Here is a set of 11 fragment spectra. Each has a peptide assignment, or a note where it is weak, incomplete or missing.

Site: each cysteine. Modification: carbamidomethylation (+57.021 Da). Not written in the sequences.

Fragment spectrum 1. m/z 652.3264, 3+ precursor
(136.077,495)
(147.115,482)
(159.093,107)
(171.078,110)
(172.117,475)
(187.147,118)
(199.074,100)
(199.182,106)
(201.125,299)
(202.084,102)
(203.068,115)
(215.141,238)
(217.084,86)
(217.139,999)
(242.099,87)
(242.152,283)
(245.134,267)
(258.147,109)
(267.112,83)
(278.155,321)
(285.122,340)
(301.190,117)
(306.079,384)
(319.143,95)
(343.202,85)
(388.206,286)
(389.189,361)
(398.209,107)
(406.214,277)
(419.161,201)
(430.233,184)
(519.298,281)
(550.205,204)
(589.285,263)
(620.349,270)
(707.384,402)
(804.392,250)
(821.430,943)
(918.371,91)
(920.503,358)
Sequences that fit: unassigned

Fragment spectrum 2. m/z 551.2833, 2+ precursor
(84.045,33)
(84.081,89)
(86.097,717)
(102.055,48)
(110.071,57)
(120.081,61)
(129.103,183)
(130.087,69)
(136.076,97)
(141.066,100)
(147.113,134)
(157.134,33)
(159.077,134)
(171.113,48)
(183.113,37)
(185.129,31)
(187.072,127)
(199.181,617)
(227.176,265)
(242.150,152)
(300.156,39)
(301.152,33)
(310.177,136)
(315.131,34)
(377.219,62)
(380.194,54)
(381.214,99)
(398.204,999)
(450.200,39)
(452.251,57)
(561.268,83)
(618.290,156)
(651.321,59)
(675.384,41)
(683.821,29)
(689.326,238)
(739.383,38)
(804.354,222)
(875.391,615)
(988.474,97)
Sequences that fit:
1) ILALT[Phospho]FTN[Deamidated]K (0.85)
2) ILALTFT[Phospho]N[Deamidated]K (0.10)
Share of listed intensity explained: 51%; Backbone bonds with an ion: 5 of 8
Identified fragments (best match): 84.081 = imm K-NH3 | 86.097 = imm L/I | 120.081 = imm F | 129.103 = y1-H2O | 130.087 = y1-NH3 | 147.113 = y1 | 157.134 = internal-LA-CO | 185.129 = internal-LA | 199.181 = a2 | 227.176 = b2 | 739.383 = b6 | 804.354 = y6 | 875.391 = y7 | 988.474 = y8

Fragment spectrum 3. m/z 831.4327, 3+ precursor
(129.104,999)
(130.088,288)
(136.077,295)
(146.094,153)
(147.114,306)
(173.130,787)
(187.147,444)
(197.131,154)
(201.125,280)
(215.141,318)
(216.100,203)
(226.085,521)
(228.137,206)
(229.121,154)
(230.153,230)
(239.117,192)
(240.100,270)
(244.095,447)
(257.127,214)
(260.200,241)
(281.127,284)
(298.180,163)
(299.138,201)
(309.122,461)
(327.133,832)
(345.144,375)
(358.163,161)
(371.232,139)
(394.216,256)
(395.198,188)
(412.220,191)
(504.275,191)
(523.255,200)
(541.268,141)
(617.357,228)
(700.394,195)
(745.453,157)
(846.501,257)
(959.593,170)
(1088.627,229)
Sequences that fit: not identified

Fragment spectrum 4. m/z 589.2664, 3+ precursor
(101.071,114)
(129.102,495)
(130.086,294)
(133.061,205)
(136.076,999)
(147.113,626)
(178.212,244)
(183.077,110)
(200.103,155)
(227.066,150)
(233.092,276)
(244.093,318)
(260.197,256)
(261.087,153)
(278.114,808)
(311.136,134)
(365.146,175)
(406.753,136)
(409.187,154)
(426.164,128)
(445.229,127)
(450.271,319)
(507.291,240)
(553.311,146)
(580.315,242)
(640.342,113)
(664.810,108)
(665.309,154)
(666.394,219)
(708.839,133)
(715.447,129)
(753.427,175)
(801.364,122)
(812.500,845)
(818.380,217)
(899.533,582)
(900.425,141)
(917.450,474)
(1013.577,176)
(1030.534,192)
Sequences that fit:
1) [Acetyl]-ET[Phospho]RY[Phospho]NSPNKNVIK picked at isotope +1 (0.75)
2) [Acetyl]-ETRY[Phospho]NS[Phospho]PNKNVIK picked at isotope +1 (0.10)
3) [Acetyl]-ET[Phospho]RYNS[Phospho]PNKNVIK picked at isotope +1 (0.05)
Identified fragments (best match): 129.102 = y1-H2O | 130.086 = y1-NH3 | 136.076 = imm Y | 147.113 = y1 | 260.197 = y2 | 406.753 = y7²⁺ | 450.271 = y8²⁺ | 507.291 = y9²⁺ | 553.311 = internal-PNKNV | 666.394 = internal-PNKNVI | 715.447 = y6 | 812.500 = y7 | 899.533 = y8 | 1013.577 = y9

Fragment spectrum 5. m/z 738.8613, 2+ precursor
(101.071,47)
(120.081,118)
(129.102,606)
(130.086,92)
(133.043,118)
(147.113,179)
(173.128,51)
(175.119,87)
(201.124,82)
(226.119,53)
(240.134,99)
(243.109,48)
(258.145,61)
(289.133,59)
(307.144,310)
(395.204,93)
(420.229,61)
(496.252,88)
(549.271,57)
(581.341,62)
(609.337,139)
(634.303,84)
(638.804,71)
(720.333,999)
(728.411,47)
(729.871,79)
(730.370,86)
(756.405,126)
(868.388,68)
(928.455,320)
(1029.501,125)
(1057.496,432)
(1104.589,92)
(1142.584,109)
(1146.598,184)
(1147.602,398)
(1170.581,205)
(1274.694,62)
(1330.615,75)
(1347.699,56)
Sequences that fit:
1) EKHTIHIY[Phospho]N[Deamidated]IK (0.85)
2) EKHTIHIY[Phospho]NIK picked at isotope +1 (0.10)
Share of listed intensity explained: 24%; Backbone bonds with an ion: 5 of 10
Identified fragments (best match): 129.102 = y1-H2O | 130.086 = y1-NH3 | 147.113 = y1 | 240.134 = b2-H2O | 258.145 = b2 | 395.204 = b3 | 496.252 = b4 | 581.341 = a5 | 609.337 = b5 | 1330.615 = b10

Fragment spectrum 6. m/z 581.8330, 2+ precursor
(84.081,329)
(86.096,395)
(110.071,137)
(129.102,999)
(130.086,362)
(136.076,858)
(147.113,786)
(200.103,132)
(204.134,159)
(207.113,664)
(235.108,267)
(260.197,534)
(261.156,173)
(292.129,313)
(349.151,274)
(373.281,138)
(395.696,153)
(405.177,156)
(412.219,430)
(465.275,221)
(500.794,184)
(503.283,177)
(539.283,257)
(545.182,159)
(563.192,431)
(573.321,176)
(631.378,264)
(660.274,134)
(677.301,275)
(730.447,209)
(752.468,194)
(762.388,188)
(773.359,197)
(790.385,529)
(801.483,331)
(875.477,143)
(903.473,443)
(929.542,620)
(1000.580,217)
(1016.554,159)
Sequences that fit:
1) T[Phospho]IREPLIIK (0.99)
Share of listed intensity explained: 47%; Backbone bonds with an ion: 4 of 8
Identified fragments: 84.081 = imm K-NH3 | 86.096 = imm L/I | 129.102 = y1-H2O | 130.086 = y1-NH3 | 147.113 = y1 | 260.197 = y2 | 373.281 = y3 | 395.696 = b6²⁺ | 573.321 = parent-NH3²⁺ | 660.274 = b5-NH3 | 677.301 = b5 | 762.388 = a6 | 773.359 = b6-NH3 | 790.385 = b6 | 875.477 = a7 | 903.473 = b7 | 1016.554 = b8

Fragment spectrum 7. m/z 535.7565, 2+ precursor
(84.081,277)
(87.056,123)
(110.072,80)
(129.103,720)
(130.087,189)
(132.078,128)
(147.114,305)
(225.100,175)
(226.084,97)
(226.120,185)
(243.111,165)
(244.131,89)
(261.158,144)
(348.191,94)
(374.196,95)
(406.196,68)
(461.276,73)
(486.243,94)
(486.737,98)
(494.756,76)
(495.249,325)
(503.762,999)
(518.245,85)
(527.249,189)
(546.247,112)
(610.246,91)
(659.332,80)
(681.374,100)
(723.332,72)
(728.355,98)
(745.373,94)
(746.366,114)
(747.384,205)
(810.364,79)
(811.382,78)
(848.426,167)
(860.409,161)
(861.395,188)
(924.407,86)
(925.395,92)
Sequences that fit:
1) ILES[Phospho]SLSNK (0.70)
2) ILESS[Phospho]LSNK (0.30)
Identified fragments (best match): 84.081 = imm K-NH3 | 87.056 = imm N | 129.103 = y1-H2O | 130.087 = y1-NH3 | 147.114 = y1 | 244.131 = y2-NH3 | 261.158 = y2 | 348.191 = y3 | 461.276 = y4 | 527.249 = parent-NH3²⁺ | 610.246 = b5 | 723.332 = b6 | 746.366 = y7-H3PO4 | 810.364 = b7 | 924.407 = b8 | 925.395 = b8+i

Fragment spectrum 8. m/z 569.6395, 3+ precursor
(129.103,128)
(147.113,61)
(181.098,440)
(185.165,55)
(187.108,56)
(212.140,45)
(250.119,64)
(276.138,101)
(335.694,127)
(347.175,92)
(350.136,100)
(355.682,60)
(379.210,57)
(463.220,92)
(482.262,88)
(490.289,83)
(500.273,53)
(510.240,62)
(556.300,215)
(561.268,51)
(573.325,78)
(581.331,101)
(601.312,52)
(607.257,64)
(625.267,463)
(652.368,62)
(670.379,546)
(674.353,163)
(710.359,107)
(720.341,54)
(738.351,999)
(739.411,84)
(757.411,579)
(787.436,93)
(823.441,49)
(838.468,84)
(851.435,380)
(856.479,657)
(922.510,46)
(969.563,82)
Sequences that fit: no peptide assigned

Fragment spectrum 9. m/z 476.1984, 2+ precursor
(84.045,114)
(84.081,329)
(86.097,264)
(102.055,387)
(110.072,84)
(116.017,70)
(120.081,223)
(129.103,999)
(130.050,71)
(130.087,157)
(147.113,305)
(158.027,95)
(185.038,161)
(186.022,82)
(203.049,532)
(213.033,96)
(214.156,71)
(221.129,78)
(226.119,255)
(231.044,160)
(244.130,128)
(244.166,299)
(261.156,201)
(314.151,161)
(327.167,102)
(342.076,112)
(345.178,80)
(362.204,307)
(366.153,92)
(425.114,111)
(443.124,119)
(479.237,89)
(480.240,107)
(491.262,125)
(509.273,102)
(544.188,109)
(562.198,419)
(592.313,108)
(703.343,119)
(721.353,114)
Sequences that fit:
1) KT[Phospho]S[Phospho]ITNK (0.98)
Share of listed intensity explained: 37%; Backbone bonds with an ion: 3 of 6
Identified fragments: 84.081 = imm K-NH3 | 86.097 = imm L/I | 129.103 = y1-H2O | 130.087 = y1-NH3 | 147.113 = y1 | 244.130 = y2-NH3 | 261.156 = y2 | 345.178 = y3-NH3 | 362.204 = y3

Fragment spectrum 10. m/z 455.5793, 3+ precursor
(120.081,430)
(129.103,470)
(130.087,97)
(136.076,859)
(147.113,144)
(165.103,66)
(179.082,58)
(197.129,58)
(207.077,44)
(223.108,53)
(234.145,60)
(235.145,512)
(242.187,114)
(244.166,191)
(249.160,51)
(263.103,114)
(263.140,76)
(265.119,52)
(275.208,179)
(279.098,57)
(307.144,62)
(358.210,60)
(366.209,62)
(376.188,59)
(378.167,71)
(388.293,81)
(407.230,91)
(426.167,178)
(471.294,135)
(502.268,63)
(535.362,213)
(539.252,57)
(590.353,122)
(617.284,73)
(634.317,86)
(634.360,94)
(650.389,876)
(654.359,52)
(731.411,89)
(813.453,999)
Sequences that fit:
1) T[Phospho]IRVYDFLKK picked at isotope +2 (0.80)
2) TIRVY[Phospho]DFLKK picked at isotope +2 (0.15)
Identified fragments (best match): 120.081 = imm F | 129.103 = y1-H2O | 130.087 = y1-NH3 | 136.076 = imm Y | 147.113 = y1 | 197.129 = b2-H3PO4 | 235.145 = internal-VY-CO | 242.187 = internal-LK | 263.103 = internal-DF | 263.140 = internal-VY | 275.208 = y2 | 279.098 = internal-YD | 376.188 = internal-DFL | 378.167 = internal-VYD | 388.293 = y3 | 407.230 = y6²⁺ | 426.167 = internal-YDF | 535.362 = y4 | 539.252 = internal-YDFL | 650.389 = y5 | 813.453 = y6

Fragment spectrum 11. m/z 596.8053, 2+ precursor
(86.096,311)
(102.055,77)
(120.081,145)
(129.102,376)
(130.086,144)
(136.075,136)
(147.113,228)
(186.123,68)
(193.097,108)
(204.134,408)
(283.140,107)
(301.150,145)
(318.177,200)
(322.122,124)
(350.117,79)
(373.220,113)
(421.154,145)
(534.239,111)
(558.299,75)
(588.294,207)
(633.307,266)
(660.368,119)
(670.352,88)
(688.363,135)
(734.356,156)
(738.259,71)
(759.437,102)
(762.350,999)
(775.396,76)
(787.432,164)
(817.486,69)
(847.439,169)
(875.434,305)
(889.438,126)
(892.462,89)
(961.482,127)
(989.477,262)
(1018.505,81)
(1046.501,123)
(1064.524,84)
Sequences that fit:
1) PS[Phospho]RLLDINGK (0.99)
Share of listed intensity explained: 66%; Backbone bonds with an ion: 6 of 9
Identified fragments: 86.096 = imm L/I | 129.102 = y1-H2O | 130.086 = y1-NH3 | 147.113 = y1 | 186.123 = y2-H2O | 204.134 = y2 | 301.150 = y3-NH3 | 318.177 = y3 | 421.154 = b3 | 534.239 = b4 | 588.294 = parent-NH3²⁺ | 734.356 = a6 | 762.350 = b6 | 847.439 = a7 | 875.434 = b7 | 961.482 = a8 | 989.477 = b8 | 1018.505 = a9 | 1046.501 = b9

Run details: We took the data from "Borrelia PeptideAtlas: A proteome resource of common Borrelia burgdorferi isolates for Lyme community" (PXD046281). The sample was prepared from Borreliella burgdorferi. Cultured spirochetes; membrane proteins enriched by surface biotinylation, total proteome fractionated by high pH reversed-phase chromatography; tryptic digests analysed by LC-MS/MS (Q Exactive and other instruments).